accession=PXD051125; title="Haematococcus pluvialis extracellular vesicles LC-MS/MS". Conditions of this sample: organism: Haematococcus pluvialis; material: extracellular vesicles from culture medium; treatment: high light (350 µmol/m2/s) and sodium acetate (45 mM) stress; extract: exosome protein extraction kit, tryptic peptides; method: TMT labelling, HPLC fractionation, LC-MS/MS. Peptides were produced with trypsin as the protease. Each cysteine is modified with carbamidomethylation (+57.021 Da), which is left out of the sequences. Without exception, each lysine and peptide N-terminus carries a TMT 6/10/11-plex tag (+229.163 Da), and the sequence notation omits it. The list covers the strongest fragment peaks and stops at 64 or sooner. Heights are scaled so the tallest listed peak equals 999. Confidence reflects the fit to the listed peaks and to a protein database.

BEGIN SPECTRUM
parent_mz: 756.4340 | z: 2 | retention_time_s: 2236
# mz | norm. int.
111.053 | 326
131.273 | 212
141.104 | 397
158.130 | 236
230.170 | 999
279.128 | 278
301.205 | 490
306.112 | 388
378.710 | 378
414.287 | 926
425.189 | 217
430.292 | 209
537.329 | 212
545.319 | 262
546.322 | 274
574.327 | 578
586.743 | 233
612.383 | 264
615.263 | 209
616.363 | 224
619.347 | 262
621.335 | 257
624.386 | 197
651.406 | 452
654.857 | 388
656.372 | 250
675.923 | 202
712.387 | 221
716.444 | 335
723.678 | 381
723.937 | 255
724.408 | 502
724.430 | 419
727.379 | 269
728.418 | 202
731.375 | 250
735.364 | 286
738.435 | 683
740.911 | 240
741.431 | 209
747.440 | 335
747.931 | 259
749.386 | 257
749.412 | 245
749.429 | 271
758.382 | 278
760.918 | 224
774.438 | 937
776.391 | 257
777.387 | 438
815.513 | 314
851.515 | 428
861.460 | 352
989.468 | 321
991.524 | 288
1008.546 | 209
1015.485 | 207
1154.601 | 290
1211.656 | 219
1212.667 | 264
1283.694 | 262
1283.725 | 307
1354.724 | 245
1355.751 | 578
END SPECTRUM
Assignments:
651.406 → y3 +FQK
738.435 → y4 +S
851.515 → y5 +L
1211.656 → y8 +ICS
301.205 → b1 +A
414.287 → b2 +I
574.327 → b3 +C
774.438 → b5 +SL
861.460 → b6 +S
1008.546 → b7 +F
546.322 → a3
747.440 → prec-H2O++
747.931 → prec-NH3++
230.170 → intact tag
1212.667 → y8 iso1
Call: AICSLSFQK (prob. 99%)
PTMs: only the fixed ones
Elemental formula: C62[13C]8H116N14[15N]2O18S
Mass error: -3.2 ppm
Intensity explained: 35%
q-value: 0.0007
Residues the ladder does not order: Q8-K9